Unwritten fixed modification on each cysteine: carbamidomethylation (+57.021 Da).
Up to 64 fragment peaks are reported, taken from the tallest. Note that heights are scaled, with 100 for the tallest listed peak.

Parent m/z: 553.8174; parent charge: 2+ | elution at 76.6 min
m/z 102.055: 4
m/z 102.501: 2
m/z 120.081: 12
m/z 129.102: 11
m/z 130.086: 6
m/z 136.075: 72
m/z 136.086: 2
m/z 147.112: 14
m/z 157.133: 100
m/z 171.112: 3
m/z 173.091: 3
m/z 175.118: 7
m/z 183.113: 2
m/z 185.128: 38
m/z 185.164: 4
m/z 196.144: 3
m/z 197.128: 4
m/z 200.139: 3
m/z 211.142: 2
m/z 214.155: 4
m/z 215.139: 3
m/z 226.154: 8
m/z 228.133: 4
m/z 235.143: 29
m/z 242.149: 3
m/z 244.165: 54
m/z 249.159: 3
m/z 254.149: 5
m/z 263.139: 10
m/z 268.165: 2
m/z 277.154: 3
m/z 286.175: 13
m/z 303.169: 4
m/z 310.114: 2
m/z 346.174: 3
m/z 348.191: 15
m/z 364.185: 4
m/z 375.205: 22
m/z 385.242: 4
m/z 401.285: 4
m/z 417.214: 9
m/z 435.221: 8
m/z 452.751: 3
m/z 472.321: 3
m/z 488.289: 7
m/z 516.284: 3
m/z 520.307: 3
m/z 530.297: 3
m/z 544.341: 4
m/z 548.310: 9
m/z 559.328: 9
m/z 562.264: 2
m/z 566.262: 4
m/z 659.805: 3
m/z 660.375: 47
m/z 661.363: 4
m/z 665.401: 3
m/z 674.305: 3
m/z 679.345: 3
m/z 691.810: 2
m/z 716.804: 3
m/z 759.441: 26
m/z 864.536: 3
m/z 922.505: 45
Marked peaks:
y1	147.112
y2	244.165
y3	375.205
y4	488.289
y5	559.328
y6	660.375
y7	759.441
y8	922.505
b2	185.128
b3	348.191
b5	548.310
y1-H2O	129.102
y1-NH3	130.086
y2-H2O	226.154
y8-H2O++	452.751
b5-H2O	530.297
a2	157.133
internal-TA	173.091
internal-YV-CO	235.143
internal-IY-CO	249.159
internal-YV	263.139
internal-TAI-H2O	268.165
internal-IY	277.154
internal-TAI	286.175
internal-YVT-H2O	346.174
internal-YVT	364.185
internal-VTAI	385.242
internal-TAIM	417.214
internal-YVTA	435.221
imm Y	136.075
Top hit: AIYVTAIMPK [confident]
PTMs: none | Chemical formula: C52H87N11O13S | Intensity explained: 82% | Bonds covered: 8 of 9 | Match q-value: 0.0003 | Measured neutral mass: 1105.620 Da | Order taken from the database: A1-I2

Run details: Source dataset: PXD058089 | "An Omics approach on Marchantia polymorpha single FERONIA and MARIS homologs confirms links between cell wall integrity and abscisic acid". The sample was taken from Marchantia polymorpha. Conditions of this sample: run type: fraction series; material: thallus with rhizoids; pooled conditions: Tak-1, Tak-2, Mpfer-1, Mpmri-1; extract: strong cation exchange fractionation; fraction: SCX fraction 5. Protein digestion was performed with trypsin. Instrument used: Q Exactive Plus. Fragmentation used: HCD.